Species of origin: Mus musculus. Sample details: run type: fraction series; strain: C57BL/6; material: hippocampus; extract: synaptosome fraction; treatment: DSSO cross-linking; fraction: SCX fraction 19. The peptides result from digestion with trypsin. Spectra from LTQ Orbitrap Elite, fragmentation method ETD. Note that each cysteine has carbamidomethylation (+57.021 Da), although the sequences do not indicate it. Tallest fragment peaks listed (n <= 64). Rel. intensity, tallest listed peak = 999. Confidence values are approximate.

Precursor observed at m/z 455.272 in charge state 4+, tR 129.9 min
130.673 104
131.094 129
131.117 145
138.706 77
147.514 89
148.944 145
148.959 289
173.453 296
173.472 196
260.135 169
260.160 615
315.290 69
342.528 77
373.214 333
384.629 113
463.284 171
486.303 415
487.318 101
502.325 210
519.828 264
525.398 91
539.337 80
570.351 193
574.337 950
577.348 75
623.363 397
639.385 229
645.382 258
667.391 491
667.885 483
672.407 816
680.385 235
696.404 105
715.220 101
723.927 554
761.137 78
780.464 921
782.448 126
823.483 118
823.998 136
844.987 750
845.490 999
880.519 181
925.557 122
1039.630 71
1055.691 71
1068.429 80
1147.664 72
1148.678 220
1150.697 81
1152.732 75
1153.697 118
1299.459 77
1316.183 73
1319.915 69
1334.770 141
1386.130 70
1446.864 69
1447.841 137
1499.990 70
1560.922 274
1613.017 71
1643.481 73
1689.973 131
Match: IEILWRPLTGHLLEK 99%
Modified residues: none | Formula: C86H140N22O21 | Monoisotopic mass: 1817.0563 Da | Explained intensity: 70% | Cleavages seen: 11 of 14 | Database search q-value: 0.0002 | Measured neutral mass: 1817.059 Da
Fragment matches:
- y4, 502.33
- y5, 639.39
- y6, 696.40
- z1, 131.09
- z2, 260.14
- z3, 373.21
- z4, 486.30
- z5, 623.36
- z6, 680.39
- z10, 1147.66
- z10 2+, 574.34
- c1, 131.12
- c2, 260.16
- c5, 672.41
- c7, 925.56
- c7 2+, 463.28
- c8 2+, 519.83
- c9 2+, 570.35
- c11 2+, 667.39
- c12, 1446.86
- c12 2+, 723.93
- c13 2+, 780.46
- c14 2+, 844.99
- z10+H, 1148.68
- z12+H, 1447.84
- z13+H, 1560.92
- z14+H, 1689.97
- c14 2+ isotope, 845.49